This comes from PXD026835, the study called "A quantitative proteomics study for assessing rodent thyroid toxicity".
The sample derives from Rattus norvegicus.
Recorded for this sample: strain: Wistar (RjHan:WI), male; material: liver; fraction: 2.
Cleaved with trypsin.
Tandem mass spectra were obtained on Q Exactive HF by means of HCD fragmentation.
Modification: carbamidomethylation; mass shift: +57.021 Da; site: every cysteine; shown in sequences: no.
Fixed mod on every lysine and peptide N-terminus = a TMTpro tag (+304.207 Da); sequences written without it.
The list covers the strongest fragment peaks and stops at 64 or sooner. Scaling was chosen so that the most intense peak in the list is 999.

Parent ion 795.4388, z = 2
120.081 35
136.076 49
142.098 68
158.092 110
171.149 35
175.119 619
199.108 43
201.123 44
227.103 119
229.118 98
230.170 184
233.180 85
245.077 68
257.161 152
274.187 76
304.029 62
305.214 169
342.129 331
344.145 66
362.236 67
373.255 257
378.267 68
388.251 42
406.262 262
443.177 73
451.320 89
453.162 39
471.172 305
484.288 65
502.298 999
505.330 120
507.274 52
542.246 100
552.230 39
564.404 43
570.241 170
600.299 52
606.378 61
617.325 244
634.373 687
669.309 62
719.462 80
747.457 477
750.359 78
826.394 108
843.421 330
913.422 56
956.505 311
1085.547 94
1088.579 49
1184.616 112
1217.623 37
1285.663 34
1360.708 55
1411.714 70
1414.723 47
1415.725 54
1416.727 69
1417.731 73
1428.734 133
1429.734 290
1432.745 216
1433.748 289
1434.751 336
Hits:
1) TVEIPEDEVVR (prob. 99%)
Modified residues: only the fixed ones; Precursor error: -0.2 ppm; Share of listed intensity explained: 71%; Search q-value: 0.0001; Organism: Rattus norvegicus; Order taken from the database: P5-E6
Identified fragments: 158.092 is y1-NH3 | 175.119 is y1 | 199.108 is int. PE-CO | 201.123 is int. VE-CO | 227.103 is int. PE | 229.118 is int. VE | 245.077 is int. ED | 257.161 is y2-NH3 | 274.187 is y2 | 305.214 is intact tag | 342.129 is int. PED | 344.145 is int. DEV | 373.255 is y3 | 378.267 is a1 | 406.262 is b1 | 471.172 is int. PEDE | 484.288 is y4-H2O | 502.298 is y4 | 505.330 is b2 | 570.241 is int. PEDEV | 600.299 is y5-NH3 | 606.378 is a3 | 617.325 is y5 | 634.373 is b3 | 669.309 is int. PEDEVV | 719.462 is a4 | 747.457 is b4 | 826.394 is y7-NH3 | 843.421 is y7 | 956.505 is y8 | 1085.547 is y9 | 1088.579 is b7 | 1184.616 is y10 | 1217.623 is b8